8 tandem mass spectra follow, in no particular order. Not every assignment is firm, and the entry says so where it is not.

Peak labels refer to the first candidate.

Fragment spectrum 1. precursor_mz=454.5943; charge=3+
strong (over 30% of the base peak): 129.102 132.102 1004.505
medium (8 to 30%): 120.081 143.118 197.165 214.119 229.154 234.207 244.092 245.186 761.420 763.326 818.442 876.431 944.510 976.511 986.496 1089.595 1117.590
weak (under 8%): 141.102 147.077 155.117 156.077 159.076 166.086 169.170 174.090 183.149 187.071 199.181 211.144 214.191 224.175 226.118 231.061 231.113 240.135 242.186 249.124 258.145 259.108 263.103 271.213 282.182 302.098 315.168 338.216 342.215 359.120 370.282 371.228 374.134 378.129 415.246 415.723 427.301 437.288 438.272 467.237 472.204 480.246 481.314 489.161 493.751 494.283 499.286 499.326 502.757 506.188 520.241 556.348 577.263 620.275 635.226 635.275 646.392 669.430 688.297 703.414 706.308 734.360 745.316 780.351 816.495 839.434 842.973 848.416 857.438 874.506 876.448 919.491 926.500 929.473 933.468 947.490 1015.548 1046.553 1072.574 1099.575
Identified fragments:
* 132.102 = y1
* 245.186 = y2
* 242.186 = b2
* 370.282 = b3
* 499.326 = b4
* 646.392 = b5
* 761.420 = b6
* 876.448 = b7
* 947.490 = b8
* 1004.505 = b9
* 502.757 = b9++
* 1117.590 = b10
* 224.175 = b2-H2O
* 481.314 = b4-H2O
* 929.473 = b8-H2O
* 986.496 = b9-H2O
* 493.751 = b9-H2O++
* 1099.575 = b10-H2O
* 214.191 = a2
* 919.491 = a8
* 976.511 = a9
* 1089.595 = a10
* 159.076 = int(DA-CO)
* 187.071 = int(DA)
* 231.061 = int(DD)
* 240.135 = int(KE-H2O)
* 244.092 = int(DAG)
* 258.145 = int(KE)
* 263.103 = int(FD)
* 302.098 = int(DDA)
* 359.120 = int(DDAG)
* 371.228 = int(IKE)
* 378.129 = int(FDD)
* 520.241 = int(KEFD)
* 120.081 = immonium F
Candidate peptides: {"KIKEFDDAGLIL": "99%"}
Measured neutral mass: 1360.761 Da
Residues the ladder does not order: K1-I2

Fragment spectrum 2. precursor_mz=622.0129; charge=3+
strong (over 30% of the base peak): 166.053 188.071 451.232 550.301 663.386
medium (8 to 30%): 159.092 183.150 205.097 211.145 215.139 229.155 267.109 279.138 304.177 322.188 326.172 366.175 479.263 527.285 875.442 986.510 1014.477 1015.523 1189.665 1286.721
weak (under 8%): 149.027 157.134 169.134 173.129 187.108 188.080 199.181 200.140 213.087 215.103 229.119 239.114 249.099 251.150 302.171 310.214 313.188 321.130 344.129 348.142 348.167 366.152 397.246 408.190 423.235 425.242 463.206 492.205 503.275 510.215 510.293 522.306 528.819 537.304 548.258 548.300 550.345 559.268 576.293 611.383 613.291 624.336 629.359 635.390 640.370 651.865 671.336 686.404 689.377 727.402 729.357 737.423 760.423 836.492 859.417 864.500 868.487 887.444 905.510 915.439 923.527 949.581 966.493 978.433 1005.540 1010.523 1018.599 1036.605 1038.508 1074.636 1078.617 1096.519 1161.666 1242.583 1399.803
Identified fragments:
* 166.053 = y1
* 279.138 = y2
* 366.175 = y3
* 322.188 = b3
* 451.232 = b4
* 550.301 = b5
* 663.386 = b6
* 1074.636 = b10
* 1189.665 = b11
* 1286.721 = b12
* 1399.803 = b13
* 215.139 = y2-CH4SO
* 302.171 = y3-CH4SO
* 611.383 = y6-CH4SO
* 304.177 = b3-H2O
* 528.819 = b10-H2O++
* 157.134 = a2
* 423.235 = a4
* 522.306 = a5
* 635.390 = a6
* 1161.666 = a11
* 183.150 = int(LP-CO)
* 187.108 = int(VS)
* 211.145 = int(LP)
* 213.087 = int(DP)
* 215.103 = int(VD)
* 229.119 = int(EV)
* 239.114 = int(HE-CO)
* 249.099 = int(HE-H2O)
* 251.150 = int(IH)
* 267.109 = int(HE)
* 310.214 = int(VLP)
* 313.188 = int(PSK)
* 326.172 = int(DPL)
* 397.246 = int(VLPS)
* 425.242 = int(VDPL)
* 479.263 = int(IHEV)
* 527.285 = int(PSKVD)
* 624.336 = int(PSKVDP)
Candidate peptides: {"AIHEVLPSKVDPLVSLM(+15.99)": "99%"}
Measured neutral mass: 1863.017 Da
Residues the ladder does not order: A1-H3, P7-V10

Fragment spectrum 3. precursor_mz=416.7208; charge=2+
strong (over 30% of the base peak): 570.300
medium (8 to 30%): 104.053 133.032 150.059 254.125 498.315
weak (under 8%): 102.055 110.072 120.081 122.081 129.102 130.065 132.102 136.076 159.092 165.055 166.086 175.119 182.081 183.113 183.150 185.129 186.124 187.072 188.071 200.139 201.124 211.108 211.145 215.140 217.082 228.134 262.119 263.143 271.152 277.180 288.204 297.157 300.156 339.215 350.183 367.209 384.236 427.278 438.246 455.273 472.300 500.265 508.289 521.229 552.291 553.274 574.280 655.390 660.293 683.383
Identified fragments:
* 150.059 = y1
* 263.143 = y2
* 271.152 = b2
* 384.236 = b3
* 455.273 = b4
* 570.300 = b5
* 683.383 = b6
* 254.125 = b2-NH3
* 367.209 = b3-NH3
* 438.246 = b4-NH3
* 552.291 = b5-H2O
* 553.274 = b5-NH3
* 427.278 = a4
* 655.390 = a6
* 185.129 = int(LA)
* 187.072 = int(AD)
* 300.156 = int(LAD)
* 104.053 = immonium M
Candidate peptides: {"NRLADLM": "99%"}
Measured neutral mass: 831.427 Da
Residues the ladder does not order: N1-R2

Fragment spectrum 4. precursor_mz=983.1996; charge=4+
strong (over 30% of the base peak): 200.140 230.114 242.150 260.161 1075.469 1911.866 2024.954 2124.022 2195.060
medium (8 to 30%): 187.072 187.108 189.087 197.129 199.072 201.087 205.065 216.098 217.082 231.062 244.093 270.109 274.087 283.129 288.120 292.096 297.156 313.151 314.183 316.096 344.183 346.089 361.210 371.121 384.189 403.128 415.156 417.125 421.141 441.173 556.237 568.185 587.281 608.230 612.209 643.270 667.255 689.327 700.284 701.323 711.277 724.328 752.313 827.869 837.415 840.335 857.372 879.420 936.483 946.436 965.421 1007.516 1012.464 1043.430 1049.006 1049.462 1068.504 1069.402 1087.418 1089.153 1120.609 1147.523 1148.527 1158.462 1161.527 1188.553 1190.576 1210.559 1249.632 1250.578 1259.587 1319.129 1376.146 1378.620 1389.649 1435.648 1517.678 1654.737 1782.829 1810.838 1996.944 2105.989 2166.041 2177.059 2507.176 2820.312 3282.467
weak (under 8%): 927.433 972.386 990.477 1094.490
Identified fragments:
* 260.161 = y2
* 361.210 = y3
* 200.140 = b2
* 314.183 = b3
* 587.281 = b6
* 701.323 = b7
* 1075.469 = b11
* 1188.553 = b12
* 1259.587 = b13
* 1517.678 = b15
* 1654.737 = b16
* 827.869 = b16++
* 1782.829 = b17
* 1911.866 = b18
* 2024.954 = b19
* 2124.022 = b20
* 2195.060 = b21
* 879.420 = b25+++
* 1094.490 = b31+++
* 242.150 = y2-H2O
* 344.183 = y3-NH3
* 297.156 = b3-NH3
* 384.189 = b4-NH3
* 857.372 = b9-H2O
* 2177.059 = b21-H2O
* 2820.312 = b27-NH3
* 270.109 = int(SAE-H2O)
* 288.120 = int(SAE)
* 313.151 = int(PSQ)
* 346.089 = int(DDD)
* 417.125 = int(DDDA)
* 556.237 = int(PSQEN)
* 643.270 = int(PSQENS)
Candidate peptides: {"AKNSGENSSAEIAEEHKEIVAPSQENSVDDDAESTQL selected as M+1": "80%", "AKNSGENSSAEIAEEHKEIVAPSQEN(+0.98)SVDDDAESTQL": "10%", "AKNSGENSSAEIAEEHKEIVAPSQ(+0.98)ENSVDDDAESTQL": "5%"}
Measured neutral mass: 3928.769 Da (M+1 peak)

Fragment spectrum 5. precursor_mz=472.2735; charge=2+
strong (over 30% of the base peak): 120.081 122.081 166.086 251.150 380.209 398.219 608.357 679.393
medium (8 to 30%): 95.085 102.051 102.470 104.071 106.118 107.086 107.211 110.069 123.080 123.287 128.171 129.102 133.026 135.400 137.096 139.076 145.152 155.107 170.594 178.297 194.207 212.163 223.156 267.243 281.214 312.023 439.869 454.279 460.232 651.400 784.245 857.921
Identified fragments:
* 166.086 = y1
* 251.150 = b2
* 398.219 = b3
* 608.357 = b5
* 679.393 = b6
* 380.209 = b3-H2O
* 223.156 = a2
* 651.400 = a6
* 120.081 = immonium F
Candidate peptides: {"HLFPLAVF": "99%"}
Measured neutral mass: 942.532 Da
Residues the ladder does not order: H1-L2, P4-L5

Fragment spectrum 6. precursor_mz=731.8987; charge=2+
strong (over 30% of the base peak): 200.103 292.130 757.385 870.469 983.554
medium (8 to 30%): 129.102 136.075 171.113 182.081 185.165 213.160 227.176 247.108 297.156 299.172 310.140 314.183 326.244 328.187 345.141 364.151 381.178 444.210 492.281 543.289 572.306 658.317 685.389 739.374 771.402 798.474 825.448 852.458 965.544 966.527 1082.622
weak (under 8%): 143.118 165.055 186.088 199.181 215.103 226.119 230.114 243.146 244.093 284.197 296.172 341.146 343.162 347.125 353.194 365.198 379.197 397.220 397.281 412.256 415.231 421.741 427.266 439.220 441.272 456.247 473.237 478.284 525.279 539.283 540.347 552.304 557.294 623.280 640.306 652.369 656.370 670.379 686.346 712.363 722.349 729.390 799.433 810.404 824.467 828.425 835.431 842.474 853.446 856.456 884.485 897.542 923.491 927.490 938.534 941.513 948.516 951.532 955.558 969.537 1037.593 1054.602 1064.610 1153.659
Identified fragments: -
Candidate peptides: unidentified
Measured neutral mass: 1461.783 Da

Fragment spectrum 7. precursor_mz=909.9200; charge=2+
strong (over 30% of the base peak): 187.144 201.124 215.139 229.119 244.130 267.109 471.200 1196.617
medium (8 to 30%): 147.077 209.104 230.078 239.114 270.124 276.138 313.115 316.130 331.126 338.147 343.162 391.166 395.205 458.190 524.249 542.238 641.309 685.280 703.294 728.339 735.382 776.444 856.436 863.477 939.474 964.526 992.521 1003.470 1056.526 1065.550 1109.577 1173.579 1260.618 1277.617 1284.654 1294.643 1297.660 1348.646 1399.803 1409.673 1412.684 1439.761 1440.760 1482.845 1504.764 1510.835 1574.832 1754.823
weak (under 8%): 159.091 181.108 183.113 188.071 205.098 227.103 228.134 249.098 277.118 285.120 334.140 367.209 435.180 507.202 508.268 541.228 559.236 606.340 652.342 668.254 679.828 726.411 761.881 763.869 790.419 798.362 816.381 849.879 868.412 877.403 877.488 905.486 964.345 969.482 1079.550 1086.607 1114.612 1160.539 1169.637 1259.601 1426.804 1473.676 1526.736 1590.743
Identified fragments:
* 205.098 = y1
* 334.140 = y2
* 471.200 = y3
* 542.238 = y4
* 641.309 = y5
* 728.339 = y6
* 856.436 = y7
* 1003.470 = y8
* 1173.579 = y10
* 1260.618 = y11
* 1590.743 = y14
* 229.119 = b2
* 343.162 = b3
* 458.190 = b4
* 559.236 = b5
* 703.294 = b7
* 816.381 = b8
* 1277.617 = b12
* 1348.646 = b13
* 316.130 = y2-H2O
* 939.474 = y8-CH4SO
* 1109.577 = y10-CH4SO
* 1196.617 = y11-CH4SO
* 1297.660 = y12-CH4SO
* 1412.684 = y13-CH4SO
* 1526.736 = y14-CH4SO
* 541.228 = b5-H2O
* 685.280 = b7-H2O
* 798.362 = b8-H2O
* 1160.539 = b11-H2O
* 1259.601 = b12-H2O
* 1284.654 = b13-CH4SO
* 201.124 = a2
* 313.115 = int(NDT-H2O)
* 331.126 = int(NDT)
* 338.147 = int(AHE)
* 395.205 = int(SVAH)
* 159.091 = immonium W
Candidate peptides: {"DLNDTSGIM(+15.99)KSVAHEW": "99%"}
Measured neutral mass: 1817.825 Da
Residues the ladder does not order: D1-L2

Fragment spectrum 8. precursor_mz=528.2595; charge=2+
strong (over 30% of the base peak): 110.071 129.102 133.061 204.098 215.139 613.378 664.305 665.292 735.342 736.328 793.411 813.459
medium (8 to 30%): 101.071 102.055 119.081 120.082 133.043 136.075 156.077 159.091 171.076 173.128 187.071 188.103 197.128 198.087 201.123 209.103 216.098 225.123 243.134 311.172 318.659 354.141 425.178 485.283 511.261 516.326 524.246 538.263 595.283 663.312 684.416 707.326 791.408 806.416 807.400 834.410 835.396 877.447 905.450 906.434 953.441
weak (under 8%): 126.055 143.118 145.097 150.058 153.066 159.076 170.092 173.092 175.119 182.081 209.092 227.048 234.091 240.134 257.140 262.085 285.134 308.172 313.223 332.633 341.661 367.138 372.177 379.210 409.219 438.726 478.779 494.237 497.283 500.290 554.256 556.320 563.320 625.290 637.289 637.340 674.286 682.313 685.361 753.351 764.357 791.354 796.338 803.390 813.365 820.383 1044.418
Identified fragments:
* 133.061 = y1
* 204.098 = y2
* 511.261 = y5
* 216.098 = b2
* 682.313 = b6
* 341.661 = b6++
* 753.351 = b7
* 187.071 = y2-NH3
* 494.237 = y5-NH3
* 198.087 = b2-H2O
* 311.172 = b3-H2O
* 664.305 = b6-H2O
* 665.292 = b6-NH3
* 735.342 = b7-H2O
* 736.328 = b7-NH3
* 834.410 = b8-H2O
* 835.396 = b8-NH3
* 905.450 = b9-H2O
* 906.434 = b9-NH3
* 101.071 = a1
* 188.103 = a2
* 308.172 = int(HAV)
* 354.141 = int(SEH)
* 379.210 = int(HAVA)
* 425.178 = int(SEHA)
* 102.055 = immonium E
* 110.071 = immonium H
Candidate peptides: {"QSLSEHAVAN": "99%"}
Measured neutral mass: 1054.504 Da
Residues the ladder does not order: Q1-S2, L3-E5

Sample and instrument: The sample was sourced from Caenorhabditis elegans. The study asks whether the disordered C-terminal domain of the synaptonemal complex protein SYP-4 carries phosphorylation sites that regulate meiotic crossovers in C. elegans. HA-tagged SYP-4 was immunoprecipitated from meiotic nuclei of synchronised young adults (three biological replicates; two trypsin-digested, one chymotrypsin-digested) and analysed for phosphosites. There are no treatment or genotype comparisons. The digest was prepared with chymotrypsin.